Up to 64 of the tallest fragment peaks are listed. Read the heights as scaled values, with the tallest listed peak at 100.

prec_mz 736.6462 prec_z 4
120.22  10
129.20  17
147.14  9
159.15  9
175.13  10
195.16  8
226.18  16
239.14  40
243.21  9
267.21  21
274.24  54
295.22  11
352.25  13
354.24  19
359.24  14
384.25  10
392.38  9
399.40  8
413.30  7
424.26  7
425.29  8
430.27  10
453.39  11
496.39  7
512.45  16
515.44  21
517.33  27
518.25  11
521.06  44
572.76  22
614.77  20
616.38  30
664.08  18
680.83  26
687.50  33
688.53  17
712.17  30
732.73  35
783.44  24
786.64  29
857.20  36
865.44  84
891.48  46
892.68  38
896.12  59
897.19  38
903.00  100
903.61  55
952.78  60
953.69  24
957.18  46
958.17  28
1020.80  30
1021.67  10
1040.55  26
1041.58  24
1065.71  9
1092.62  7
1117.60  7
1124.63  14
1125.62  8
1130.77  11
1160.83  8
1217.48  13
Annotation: 175.13 y1 +R | 359.24 y3 +PS | 430.27 y4 +A | 517.33 y5 +S | 616.38 y6 +V | 687.50 y7 +A | 1040.55 y10 +PQQ | 521.06 y10++ | 384.25 b4 | 512.45 b5 +Q | 1124.63 b10 | 896.12 b17++ | 952.78 b18++ +L | 413.30 y4-NH3 | 243.21 a3 | 518.25 y5 M+1 | 688.53 y7 M+1 | 1125.62 b10 M+1
Hits: {"KAALQQKENLPVSPDGNLPQQAVSAPSR": "90%"}
PTMs: none
Calculated monoisotopic mass: 2942.5574 Da
Precursor mass error: -0.6 ppm
Order not fixed by the main ion series: K1-L4, Q6-L10, P11-N17, P19-Q21, P26-S27

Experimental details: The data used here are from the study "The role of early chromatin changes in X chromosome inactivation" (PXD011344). The sample under study is from Mus musculus. Recorded for this sample: strain: TX1072 female embryonic stem cell line or derived clone; material: embryonic stem cell nuclear extract; extract: anti-FLAG immunoprecipitation, on-bead digest. Protease: trypsin. Mass spectrometer: Orbitrap Fusion. Fragmentation method: HCD. Low-resolution MS/MS; allow 0.5 m/z on fragment masses.